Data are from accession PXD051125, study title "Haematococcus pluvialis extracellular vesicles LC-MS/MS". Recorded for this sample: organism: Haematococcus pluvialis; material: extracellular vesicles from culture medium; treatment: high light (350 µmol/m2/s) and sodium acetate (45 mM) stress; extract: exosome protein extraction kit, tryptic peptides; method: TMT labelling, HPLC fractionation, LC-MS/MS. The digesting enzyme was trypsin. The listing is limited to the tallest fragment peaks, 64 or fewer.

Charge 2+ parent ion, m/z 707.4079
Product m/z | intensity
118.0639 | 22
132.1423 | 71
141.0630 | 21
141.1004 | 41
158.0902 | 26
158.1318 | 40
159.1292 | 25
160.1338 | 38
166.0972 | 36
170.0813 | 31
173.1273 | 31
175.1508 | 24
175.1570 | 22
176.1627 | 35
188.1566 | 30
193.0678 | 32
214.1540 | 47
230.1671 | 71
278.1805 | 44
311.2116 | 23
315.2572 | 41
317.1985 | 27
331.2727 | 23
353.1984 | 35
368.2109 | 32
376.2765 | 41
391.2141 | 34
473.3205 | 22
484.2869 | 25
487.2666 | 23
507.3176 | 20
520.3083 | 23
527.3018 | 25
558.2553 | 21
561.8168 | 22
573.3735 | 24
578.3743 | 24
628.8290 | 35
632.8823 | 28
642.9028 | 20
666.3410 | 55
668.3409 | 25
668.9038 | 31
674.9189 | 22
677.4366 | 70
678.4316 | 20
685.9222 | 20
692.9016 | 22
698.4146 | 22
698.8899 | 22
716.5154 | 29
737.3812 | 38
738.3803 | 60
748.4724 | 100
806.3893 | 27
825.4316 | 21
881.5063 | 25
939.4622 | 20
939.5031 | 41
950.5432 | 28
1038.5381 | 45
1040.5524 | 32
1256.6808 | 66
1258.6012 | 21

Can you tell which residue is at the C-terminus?
Lysine [K].

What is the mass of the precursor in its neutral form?
(m/z − 1.00728) × 2 = 1412.801 Da.

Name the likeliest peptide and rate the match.
(tmt)-SFAMASITK(tmt)
Match confidence: probable, 95%
Lower-ranked matches: n/a

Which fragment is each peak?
{"whole tag": 230.1671, "b1": 317.1985, "y1": 376.2765, "a3": 507.3176, "y3-NH3": 573.3735, "b4": 666.3410, "y4": 677.4366, "parent-H2O 2+": 698.4146, "parent-NH3 2+": 698.8899, "b5": 737.3812, "y5": 748.4724, "b6-H2O": 806.3893, "y7": 950.5432, "b8": 1038.5381}